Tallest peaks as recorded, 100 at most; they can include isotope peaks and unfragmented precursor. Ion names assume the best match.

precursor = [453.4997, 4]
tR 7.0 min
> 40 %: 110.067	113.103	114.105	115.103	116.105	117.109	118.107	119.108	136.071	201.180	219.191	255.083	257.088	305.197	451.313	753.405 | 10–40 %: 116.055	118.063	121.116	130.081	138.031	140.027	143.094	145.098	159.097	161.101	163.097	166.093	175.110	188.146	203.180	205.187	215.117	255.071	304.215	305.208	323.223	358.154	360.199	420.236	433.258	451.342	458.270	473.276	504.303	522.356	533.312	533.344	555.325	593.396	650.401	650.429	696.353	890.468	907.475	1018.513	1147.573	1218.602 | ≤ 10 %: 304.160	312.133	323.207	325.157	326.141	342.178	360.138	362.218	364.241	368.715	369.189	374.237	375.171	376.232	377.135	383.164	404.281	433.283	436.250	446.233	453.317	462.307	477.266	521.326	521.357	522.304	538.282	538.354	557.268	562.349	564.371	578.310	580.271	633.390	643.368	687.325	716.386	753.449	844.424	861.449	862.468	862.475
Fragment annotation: 451.313 = y1, 118.107 = tag reporter, 116.105 = tag reporter, 117.109 = tag reporter, 119.108 = tag reporter, 114.105 = tag reporter, 113.103 = tag reporter, 115.103 = tag reporter, 753.405 = b4, 121.116 = tag reporter, 522.356 = y2, 1147.573 = b7, 1218.602 = b8, 1018.513 = b6, 593.396 = y3, 890.468 = b5, 862.475 = a5
Best hit: [iTRAQ8plex]-IDYGHQEAAAK[iTRAQ8plex]
ID confidence: 90%
Alternatives: nothing close
Mods: an iTRAQ 8-plex tag on the N-terminus and an iTRAQ 8-plex tag on K11 | Theoretical neutral mass: 1809.9835 Da | Explained intensity: 34% | Bond coverage: 7 of 10 | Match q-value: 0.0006

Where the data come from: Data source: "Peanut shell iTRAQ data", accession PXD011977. Sampled organism(s): Arachis hypogaea. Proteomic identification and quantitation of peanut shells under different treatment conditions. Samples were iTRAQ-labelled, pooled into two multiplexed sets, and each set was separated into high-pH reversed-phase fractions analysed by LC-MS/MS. Conditions of this sample: run type: fraction series; material: shell; extract: high-pH reversed-phase peptide fraction; itraq channels: mixed treatment conditions. enzyme=trypsin. The peptides were measured on TripleTOF 5600.